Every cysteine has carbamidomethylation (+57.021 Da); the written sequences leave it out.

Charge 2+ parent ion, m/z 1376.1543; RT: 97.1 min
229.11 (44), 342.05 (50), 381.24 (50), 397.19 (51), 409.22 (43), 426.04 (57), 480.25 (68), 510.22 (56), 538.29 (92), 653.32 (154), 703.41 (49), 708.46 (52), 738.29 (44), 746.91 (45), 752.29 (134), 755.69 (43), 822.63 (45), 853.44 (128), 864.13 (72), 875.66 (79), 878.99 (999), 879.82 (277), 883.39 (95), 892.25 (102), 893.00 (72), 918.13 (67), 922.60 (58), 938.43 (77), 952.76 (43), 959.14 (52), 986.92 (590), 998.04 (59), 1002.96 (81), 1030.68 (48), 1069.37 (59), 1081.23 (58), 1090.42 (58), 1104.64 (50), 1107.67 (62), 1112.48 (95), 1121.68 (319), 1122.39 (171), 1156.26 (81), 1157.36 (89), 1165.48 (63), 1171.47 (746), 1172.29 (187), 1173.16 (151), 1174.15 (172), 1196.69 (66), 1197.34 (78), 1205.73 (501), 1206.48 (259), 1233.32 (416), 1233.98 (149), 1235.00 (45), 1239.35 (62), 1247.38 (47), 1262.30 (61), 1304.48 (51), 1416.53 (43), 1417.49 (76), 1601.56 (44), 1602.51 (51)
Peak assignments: 409.22 y3, 538.29 y4, 653.32 y5, 752.29 y6, 883.39 y7, 1069.37 y8, 1416.53 y11, 1601.56 y13, 1121.68 y19^2, 1157.36 y20^2, 1205.73 y21^2, 1262.30 y22^2, 342.05 b3, 510.22 b5, 1112.48 y19-H2O^2, 1602.51 y13 isotope
Best candidate: IDIPAPDVNTNGQIM(ox)SWMVDEYVK
Certainty: probable, 90%
Other contenders: IDIPAPDVNTNGQIMSWM(ox)VDEYVK - unlikely, 10%
These differ only in where the modification sits.
Calculated monoisotopic mass: 2750.2932 Da; Precursor error: +0.3 ppm; Matched intensity: 23%; Taxon: Filifactor alocis; Precursor neutral mass: 2750.294 Da; Order not fixed by the main ion series: I1-D2, P6-N11, G12-Q13, I14-S16, Y22-K24

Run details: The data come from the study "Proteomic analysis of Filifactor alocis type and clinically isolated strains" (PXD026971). Species: Filifactor alocis. Sample details: material: cells; medium: fastidious anaerobe agar; time: 3 days; extract: tryptic digest (PreOmics iST). Proteins were proteolysed with trypsin. Spectra were recorded on Orbitrap Fusion using HCD fragmentation. Fragment m/z values are accurate only to about 0.5.